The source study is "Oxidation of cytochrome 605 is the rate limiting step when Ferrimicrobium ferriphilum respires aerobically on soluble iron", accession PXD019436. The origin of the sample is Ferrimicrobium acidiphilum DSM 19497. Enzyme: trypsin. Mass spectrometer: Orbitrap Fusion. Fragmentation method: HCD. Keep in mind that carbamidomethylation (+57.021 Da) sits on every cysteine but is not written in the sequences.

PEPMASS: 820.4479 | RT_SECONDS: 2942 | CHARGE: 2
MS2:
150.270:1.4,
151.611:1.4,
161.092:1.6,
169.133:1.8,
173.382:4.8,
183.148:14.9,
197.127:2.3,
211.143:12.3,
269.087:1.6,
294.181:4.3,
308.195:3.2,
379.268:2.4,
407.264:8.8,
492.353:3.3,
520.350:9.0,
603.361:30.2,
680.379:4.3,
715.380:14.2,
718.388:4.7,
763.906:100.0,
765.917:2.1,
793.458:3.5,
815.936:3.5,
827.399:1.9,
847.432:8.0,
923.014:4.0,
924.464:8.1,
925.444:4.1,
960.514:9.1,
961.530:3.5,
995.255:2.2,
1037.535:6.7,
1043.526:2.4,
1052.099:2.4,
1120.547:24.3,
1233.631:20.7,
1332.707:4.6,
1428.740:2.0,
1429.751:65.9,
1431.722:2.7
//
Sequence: LPPVLCIEDPFLAR
Estimated confidence: very strong
Modified residues: only the fixed ones
Theoretical neutral mass: 1638.8803 Da
Intensity explained: 88%
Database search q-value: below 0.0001
Taxon: Ferrimicrobium acidiphilum
Order not fixed by the main ion series: P10-R14
Annotation:
int. PV-CO	169.133
a2	183.148
int. PV	197.127
b2	211.143
int. PPV	294.181
b3	308.195
a4	379.268
b4	407.264
a5	492.353
b5	520.350
y5	603.361
b6	680.379
y12 2+	715.380
y6	718.388
y13 2+	763.906
b7	793.458
y7	847.432
y8	960.514
b9	1037.535
y9	1120.547
y10	1233.631
y11	1332.707
y12	1429.751